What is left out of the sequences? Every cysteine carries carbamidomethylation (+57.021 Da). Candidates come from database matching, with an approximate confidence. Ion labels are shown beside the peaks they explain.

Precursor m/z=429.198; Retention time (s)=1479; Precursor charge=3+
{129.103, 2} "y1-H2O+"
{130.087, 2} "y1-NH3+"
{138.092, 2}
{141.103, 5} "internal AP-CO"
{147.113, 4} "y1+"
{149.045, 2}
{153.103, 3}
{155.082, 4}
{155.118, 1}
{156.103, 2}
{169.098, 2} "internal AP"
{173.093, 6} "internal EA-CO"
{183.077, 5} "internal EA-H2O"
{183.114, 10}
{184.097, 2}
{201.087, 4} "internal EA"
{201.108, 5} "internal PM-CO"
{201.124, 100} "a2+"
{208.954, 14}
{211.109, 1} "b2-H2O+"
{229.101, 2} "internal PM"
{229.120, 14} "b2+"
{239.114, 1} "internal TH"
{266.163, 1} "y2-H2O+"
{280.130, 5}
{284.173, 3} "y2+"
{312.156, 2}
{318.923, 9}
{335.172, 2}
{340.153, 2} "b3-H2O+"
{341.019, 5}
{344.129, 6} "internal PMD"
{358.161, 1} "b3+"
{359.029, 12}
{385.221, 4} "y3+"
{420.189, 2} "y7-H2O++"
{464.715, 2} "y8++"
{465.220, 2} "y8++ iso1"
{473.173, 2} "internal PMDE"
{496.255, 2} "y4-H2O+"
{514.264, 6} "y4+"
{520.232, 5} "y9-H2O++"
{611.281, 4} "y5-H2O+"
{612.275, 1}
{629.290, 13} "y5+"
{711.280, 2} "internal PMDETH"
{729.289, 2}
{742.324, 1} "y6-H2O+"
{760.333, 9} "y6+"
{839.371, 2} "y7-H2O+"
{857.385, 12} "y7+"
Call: DLEAPMDETHK
Est. probability: 99%
Mods: none
Chemical formula: C53H84N14O21S
Monoisotopic mass: 1284.5656 Da
Bond coverage: 9 of 10
From protein: Sterile alpha motif domain-containing protein 15 (SAMD15, Q9P1V8)
Location: 121-131
Measured neutral mass: 1284.572 Da

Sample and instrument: The biological source of the sample is Homo sapiens. Protease: trypsin. Ions fragmented via HCD.